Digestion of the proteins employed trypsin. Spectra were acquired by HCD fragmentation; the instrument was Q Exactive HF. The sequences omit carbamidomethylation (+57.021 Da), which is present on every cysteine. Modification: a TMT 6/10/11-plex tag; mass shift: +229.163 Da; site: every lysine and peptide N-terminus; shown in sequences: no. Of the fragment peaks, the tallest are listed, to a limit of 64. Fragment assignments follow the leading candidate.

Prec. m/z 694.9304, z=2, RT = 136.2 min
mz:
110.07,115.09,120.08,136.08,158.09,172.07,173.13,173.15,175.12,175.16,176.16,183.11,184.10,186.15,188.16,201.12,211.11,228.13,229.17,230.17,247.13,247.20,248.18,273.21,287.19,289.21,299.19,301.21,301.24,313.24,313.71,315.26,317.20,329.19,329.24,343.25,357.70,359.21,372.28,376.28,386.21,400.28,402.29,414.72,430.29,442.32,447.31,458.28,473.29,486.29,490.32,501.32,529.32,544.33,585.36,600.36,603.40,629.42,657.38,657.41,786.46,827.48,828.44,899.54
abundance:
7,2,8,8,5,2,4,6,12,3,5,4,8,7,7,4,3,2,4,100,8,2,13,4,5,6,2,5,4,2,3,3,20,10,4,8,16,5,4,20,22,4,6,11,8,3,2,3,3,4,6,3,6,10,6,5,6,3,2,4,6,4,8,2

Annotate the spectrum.
tag ion: 230.17
a1: 289.21
b1: 317.20
y1: 376.28
a2: 402.29
b2: 430.29
y2-NH3: 473.29
y2: 490.32
b3: 544.33
y3: 603.40
a4: 629.42
b4: 657.41
b5: 786.46
b6: 899.54

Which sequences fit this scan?
* SINLELNK: secure

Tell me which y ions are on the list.
y1, y2 and y3.

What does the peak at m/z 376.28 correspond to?
The ion y1 accounts for m/z 376.28: the last residue (K), charge 1+.

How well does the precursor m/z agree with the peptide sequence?
The theoretical value, m/z 694.9293, yields a relative error of +1.6 ppm.

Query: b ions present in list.
b1, b2, b3, b4, b5 and b6.